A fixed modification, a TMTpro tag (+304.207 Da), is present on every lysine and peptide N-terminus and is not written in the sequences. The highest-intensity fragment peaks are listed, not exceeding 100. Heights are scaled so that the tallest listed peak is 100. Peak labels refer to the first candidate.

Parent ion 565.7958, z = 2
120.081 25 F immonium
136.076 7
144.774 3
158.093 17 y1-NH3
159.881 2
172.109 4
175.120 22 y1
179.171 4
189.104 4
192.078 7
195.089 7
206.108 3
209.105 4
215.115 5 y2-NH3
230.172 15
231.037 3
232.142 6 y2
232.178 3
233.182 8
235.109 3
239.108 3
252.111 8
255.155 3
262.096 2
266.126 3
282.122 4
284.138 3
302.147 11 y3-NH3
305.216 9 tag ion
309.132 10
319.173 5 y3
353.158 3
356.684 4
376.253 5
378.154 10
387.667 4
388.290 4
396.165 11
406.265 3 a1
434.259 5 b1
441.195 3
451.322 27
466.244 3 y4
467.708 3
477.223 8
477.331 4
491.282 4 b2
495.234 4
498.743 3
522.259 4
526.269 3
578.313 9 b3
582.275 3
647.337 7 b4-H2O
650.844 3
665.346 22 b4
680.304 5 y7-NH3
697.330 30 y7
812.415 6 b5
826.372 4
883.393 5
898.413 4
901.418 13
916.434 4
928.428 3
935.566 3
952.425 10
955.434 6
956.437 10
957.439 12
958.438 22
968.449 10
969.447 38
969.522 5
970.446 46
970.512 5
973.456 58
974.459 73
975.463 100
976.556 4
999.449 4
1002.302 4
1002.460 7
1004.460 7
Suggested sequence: EGSSFSGR - almost certain, 99%
Mods: only the fixed ones; Error: +7.3 ppm; Residues the ladder does not order: none

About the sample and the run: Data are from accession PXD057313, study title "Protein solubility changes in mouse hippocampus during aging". In terms of species, the sample is from Mus musculus. Experimental condition: run type: fraction series; material: hippocampus; fraction: 27. Digestion protease: trypsin. The peptide ions were fragmented by HCD; the mass spectrometer was Orbitrap Exploris 480.